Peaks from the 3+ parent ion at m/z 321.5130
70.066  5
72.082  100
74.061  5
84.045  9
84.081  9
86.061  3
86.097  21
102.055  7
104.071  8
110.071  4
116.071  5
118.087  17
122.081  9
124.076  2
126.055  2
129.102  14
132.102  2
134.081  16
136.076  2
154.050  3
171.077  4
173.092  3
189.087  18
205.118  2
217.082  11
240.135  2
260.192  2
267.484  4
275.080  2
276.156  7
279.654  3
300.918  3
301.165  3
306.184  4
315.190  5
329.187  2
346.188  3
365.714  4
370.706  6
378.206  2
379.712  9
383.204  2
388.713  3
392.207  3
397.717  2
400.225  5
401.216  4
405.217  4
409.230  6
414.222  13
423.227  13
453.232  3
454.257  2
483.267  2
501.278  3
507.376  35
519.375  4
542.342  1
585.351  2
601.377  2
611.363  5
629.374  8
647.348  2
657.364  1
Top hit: SEKGRVTSV - 98%
Modifications: none; Monoisotopic mass: 961.5193 Da; Precursor error: -2.2 ppm; Cleavages seen: 6 of 8; From protein: Ligand-dependent nuclear receptor-interacting factor 1 (LRIF1, Q5T3J3); Protein positions: 115-123; Protein's organism: Homo sapiens; Precursor neutral mass: 961.517 Da; Order not shown by the fragments: S1-E2, G4-R5
Interpreted peaks: 72.082 -> Imm-V, 74.061 -> Imm-T, 84.045 -> Imm-E-H2O, 84.081 -> Imm-K-NH3, 102.055 -> Imm-E, 118.087 -> y1, 173.092 -> b3(2+), 189.087 -> a2, 205.118 -> y2, 217.082 -> b2, 279.654 -> b5(2+), 301.165 -> y6-NH3(2+), 329.187 -> b6(2+), 370.706 -> b7-H2O(2+), 379.712 -> b7(2+), 414.222 -> b8-H2O(2+), 423.227 -> b8(2+), 629.374 -> a6, 657.364 -> b6

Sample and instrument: The analysed material came from Homo sapiens. Conditions of this sample: strain: HMy2.C1R transfected with HLA-B*40:02; material: B lymphoblastoid cells; extract: HLA class I-bound peptides (W6/32 immunoaffinity, acid elution). Take into account that no protease digestion was applied to these peptides. Data were collected with HCD fragmentation on Q Exactive.